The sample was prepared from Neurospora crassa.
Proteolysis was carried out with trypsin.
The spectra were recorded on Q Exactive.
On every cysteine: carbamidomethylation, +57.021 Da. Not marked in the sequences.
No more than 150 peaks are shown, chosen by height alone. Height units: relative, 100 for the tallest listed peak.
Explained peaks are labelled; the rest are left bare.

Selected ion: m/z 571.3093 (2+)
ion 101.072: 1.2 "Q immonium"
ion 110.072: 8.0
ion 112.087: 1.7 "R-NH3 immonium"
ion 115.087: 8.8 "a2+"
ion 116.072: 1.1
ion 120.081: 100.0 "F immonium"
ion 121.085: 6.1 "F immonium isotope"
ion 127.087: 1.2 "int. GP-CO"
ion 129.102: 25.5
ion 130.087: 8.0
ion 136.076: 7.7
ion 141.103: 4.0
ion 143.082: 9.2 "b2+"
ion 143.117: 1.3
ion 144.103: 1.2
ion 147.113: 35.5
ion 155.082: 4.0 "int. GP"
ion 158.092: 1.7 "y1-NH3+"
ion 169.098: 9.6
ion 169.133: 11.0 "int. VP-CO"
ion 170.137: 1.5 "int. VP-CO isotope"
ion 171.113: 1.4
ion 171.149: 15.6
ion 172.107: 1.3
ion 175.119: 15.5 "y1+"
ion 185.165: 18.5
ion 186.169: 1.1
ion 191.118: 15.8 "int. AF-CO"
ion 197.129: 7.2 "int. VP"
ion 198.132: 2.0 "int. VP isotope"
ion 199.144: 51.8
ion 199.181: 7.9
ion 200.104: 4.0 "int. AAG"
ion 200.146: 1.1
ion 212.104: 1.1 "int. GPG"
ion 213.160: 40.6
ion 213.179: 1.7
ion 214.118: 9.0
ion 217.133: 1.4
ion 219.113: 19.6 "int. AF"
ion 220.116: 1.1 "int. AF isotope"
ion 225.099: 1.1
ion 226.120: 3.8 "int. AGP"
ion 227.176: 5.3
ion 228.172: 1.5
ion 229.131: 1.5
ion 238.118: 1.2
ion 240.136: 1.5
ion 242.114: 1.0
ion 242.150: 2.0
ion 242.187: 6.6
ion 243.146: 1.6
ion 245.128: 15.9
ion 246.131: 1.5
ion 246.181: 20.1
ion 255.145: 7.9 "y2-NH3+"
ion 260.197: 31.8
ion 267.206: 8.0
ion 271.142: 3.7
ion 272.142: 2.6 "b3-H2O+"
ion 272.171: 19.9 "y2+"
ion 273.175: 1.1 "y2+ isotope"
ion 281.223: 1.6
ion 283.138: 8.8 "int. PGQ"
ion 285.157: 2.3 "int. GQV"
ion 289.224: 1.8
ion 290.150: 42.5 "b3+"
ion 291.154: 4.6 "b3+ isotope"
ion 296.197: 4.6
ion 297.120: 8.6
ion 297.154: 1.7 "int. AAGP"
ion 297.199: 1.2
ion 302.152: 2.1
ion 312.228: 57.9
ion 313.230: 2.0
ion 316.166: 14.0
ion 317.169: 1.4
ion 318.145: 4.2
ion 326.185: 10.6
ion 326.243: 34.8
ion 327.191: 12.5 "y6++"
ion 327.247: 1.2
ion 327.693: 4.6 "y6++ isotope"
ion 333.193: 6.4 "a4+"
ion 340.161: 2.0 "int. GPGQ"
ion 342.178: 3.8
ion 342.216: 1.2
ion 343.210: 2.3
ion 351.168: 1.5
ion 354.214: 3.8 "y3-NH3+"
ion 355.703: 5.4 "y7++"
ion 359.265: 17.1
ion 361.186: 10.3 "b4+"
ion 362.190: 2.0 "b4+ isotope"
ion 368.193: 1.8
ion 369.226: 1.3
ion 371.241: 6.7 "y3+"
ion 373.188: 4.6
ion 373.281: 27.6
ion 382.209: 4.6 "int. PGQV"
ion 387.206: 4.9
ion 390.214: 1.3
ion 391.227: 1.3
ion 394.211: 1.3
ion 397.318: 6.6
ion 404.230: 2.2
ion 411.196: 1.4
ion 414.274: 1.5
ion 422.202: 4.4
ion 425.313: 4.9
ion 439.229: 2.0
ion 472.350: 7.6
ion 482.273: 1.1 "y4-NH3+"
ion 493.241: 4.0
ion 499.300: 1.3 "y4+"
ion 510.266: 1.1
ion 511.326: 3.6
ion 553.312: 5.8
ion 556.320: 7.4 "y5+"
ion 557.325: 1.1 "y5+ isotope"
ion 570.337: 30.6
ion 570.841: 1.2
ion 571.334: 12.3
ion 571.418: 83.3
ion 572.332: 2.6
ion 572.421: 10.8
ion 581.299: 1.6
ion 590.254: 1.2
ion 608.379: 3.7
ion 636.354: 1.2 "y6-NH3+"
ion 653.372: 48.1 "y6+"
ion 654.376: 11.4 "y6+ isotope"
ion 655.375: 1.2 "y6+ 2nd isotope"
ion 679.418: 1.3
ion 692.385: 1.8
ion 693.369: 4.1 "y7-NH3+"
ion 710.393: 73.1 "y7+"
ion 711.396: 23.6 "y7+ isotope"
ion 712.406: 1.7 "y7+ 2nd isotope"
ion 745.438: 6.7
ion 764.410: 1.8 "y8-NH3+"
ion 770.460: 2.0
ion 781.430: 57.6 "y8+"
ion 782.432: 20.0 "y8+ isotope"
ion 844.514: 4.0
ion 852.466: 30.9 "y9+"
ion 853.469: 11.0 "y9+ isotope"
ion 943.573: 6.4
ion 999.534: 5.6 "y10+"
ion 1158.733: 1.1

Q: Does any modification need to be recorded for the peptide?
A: No.

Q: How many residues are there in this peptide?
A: 12 amino acid residues.

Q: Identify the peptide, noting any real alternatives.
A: AAFAAGPGQVPR - 0.99

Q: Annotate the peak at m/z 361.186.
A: m/z 361.186 is labelled b4+, which refers to the first 4 residues (AAFA), charge 1+.